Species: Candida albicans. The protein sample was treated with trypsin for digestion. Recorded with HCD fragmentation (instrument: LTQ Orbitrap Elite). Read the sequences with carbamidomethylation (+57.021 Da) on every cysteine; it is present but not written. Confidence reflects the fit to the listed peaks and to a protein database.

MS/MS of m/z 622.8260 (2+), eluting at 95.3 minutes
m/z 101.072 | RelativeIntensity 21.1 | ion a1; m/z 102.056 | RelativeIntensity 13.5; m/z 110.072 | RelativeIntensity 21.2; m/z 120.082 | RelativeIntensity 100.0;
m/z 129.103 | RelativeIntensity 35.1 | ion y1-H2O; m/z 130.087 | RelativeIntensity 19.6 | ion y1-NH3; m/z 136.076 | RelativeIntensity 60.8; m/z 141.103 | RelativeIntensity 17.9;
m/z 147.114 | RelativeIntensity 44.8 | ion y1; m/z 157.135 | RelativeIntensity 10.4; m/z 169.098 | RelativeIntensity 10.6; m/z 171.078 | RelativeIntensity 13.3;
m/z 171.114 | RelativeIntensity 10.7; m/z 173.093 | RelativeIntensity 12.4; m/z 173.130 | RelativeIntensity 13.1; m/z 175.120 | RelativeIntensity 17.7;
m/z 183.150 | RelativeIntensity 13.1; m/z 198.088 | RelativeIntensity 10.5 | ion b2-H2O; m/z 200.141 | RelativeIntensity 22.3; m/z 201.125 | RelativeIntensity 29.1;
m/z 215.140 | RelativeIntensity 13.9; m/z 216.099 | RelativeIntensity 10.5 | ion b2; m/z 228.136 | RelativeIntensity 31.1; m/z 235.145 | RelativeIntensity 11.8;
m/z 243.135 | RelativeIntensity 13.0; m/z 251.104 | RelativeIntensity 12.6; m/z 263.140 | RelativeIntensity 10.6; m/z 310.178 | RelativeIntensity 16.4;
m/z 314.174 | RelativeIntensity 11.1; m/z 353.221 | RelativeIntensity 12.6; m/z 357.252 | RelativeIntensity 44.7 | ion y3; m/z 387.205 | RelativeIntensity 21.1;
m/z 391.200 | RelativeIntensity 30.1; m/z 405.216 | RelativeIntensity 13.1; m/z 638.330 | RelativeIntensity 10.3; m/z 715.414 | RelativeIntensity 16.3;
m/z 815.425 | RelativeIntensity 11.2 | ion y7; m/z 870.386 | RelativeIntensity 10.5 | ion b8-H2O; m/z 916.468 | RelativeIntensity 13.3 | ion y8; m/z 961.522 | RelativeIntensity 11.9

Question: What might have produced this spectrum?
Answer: QSLTDDLDPLK
Assignment confidence: almost certain

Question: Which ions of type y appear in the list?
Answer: y1, y3, y7 and y8.

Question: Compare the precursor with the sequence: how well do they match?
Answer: The deviation from the calculated m/z of 622.8221 is +6.3 ppm.